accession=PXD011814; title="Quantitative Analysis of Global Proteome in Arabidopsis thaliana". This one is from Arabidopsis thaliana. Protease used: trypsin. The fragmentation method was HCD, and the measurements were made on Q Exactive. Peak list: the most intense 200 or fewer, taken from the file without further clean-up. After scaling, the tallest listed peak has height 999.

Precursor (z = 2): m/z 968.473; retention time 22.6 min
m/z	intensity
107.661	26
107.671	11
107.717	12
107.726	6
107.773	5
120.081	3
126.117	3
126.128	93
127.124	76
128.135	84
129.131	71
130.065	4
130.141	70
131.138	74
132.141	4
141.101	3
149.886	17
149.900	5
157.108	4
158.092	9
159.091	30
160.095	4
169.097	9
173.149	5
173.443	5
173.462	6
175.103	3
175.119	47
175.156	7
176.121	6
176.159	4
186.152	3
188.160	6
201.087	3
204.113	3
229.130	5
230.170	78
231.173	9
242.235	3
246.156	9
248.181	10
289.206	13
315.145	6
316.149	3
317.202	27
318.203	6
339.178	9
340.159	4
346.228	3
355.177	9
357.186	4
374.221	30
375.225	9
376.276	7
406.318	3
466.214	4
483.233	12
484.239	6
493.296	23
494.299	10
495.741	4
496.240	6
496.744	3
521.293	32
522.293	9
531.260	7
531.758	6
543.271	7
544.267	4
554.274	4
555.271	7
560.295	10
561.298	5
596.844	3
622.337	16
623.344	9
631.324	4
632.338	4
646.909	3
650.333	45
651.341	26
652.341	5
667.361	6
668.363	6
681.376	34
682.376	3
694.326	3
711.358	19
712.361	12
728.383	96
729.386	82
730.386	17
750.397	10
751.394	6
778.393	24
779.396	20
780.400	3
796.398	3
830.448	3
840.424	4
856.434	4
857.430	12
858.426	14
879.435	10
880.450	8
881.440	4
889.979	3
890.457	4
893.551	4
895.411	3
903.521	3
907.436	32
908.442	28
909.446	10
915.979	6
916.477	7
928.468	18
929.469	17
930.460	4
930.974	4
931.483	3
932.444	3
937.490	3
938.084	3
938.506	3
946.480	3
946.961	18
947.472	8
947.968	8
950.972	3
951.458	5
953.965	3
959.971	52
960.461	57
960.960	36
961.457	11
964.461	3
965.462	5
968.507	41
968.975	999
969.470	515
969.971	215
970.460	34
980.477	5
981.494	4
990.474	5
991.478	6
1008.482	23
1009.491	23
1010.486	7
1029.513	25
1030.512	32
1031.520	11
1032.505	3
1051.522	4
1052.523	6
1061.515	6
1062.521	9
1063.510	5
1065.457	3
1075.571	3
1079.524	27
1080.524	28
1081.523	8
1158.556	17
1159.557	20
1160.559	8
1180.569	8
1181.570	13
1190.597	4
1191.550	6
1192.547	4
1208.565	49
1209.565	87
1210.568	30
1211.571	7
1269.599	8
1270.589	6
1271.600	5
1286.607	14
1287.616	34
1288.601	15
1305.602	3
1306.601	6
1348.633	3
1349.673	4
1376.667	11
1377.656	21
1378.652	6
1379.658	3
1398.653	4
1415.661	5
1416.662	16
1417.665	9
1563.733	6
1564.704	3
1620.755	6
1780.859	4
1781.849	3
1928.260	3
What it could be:
1. (+229.16)-SGFEQETAEPAWQAR (confidence 99%)
Modifications: a TMT 6/10/11-plex tag on the N-terminus
Elemental formula: C82[13C]4H127N22[15N]O28
Theoretical neutral mass: 1934.9325 Da
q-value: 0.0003
Measured neutral mass: 1934.931 Da
Residues the ladder does not order: W12-Q13
Peak labels: 728.383 (y6+) | 126.128 (tag reporter) | 128.135 (tag reporter) | 729.386 (y6+ isotope) | 230.170 (cleaved tag) | 127.124 (tag reporter) | 131.138 (tag reporter) | 129.131 (tag reporter) | 130.141 (tag reporter) | 959.971 (precursor-NH3++) | 1208.565 (b9+) | 175.119 (y1+) | 650.333 (b4+) | 1287.616 (b10-H2O+) | 907.436 (b6+) | 521.293 (b3+) | 159.091 (Imm-W) | 374.221 (b2+) | 908.442 (b6+ isotope) | 1080.524 (b8+ isotope) | 1079.524 (b8+) | 317.202 (b1+) | 651.341 (b4+ isotope) | 1029.513 (y9+) | 778.393 (b5+) | 493.296 (a3+) | 1009.491 (b7+ isotope) | 1008.482 (b7+) | 1159.557 (y10+ isotope) | 779.396 (b5+ isotope) | 711.358 (y6-NH3+) | 928.468 (y8+) | 929.469 (y8+ isotope) | 730.386 (y6+ 2nd isotope) | 1158.556 (y10+) | 622.337 (a4+) | 1288.601 (b10-NH3+) | 1286.607 (y11+) | 289.206 (a1+) | 857.430 (y7+) | 712.361 (y6-NH3+ isotope) | 483.233 (int(PAWQ)) | 1376.667 (b11+) | 560.295 (y4+) | 494.299 (a3+ isotope) | 909.446 (b6+ 2nd isotope) | 750.397 (a5+) | 158.092 (y1-NH3+) | 522.293 (b3+ isotope) | 623.344 (a4+ isotope) | 246.156 (y2+) | 375.225 (b2+ isotope) | 231.173 (cleaved tag isotope) | 355.177 (int(PAW)) | 169.097 (int(PA)) | 1180.569 (a9+) | 1269.599 (y11-NH3+) | 1160.559 (y10+ 2nd isotope) | 1081.523 (b8+ 2nd isotope) | 543.271 (y4-NH3+) | 1010.486 (b7+ 2nd isotope) | 1061.515 (b8-H2O+) | 1191.550 (b9-NH3+) | 315.145 (int(WQ)) | 318.203 (b1+ isotope) | 751.394 (a5+ isotope) | 991.478 (b7-H2O+ isotope) | 484.239 (int(PAWQ) isotope) | 176.121 (y1+ isotope) | 229.130 (y2-NH3+) | 652.341 (b4+ 2nd isotope) | 1415.661 (y12+) | 990.474 (b7-H2O+) | 561.298 (y4+ isotope) | 132.141 (tag reporter isotope) | 1051.522 (a8+) | 357.186 (y3-NH3+) | 631.324 (y5+) | 554.274 (int(PAWQA)) | 160.095 (Imm-W isotope) | 1192.547 (b9-NH3+ isotope) | 157.108 (y1-H2O+) | 201.087 (int(AE)) | 126.117 (tag reporter) | 1305.602 (b10+) | 780.400 (b5+ 2nd isotope) | 346.228 (a2+) | 120.081 (Imm-F) | 141.101 (int(PA-CO)) | 316.149 (int(WQ) isotope)